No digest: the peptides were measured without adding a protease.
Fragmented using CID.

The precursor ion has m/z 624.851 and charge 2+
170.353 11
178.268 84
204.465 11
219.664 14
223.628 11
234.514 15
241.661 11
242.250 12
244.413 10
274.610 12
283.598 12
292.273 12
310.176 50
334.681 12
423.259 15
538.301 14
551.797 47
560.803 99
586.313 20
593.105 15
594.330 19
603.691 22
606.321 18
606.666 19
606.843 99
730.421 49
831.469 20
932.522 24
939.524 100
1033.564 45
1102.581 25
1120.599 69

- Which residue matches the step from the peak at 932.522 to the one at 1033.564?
  Gap of 101.042 observed, consistent with residue mass 101.048 for threonine (T).

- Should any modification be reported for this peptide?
  Nope.

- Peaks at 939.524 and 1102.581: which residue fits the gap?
  The residue mass of tyrosine (Y) is 163.063, which matches the gap of 163.057.

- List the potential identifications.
  KSTTTGHLIYK (very high, 99%)

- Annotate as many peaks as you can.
  y2: 310.18
y3: 423.26
b10^2: 551.80
y10^2: 560.80
y6: 730.42
y7: 831.47
y8: 932.52
b9: 939.52
y9: 1033.56
b10: 1102.58
y10: 1120.60

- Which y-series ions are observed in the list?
  y2, y3, y6, y7, y8, y9 and y10.

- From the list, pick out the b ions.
  b9 and b10.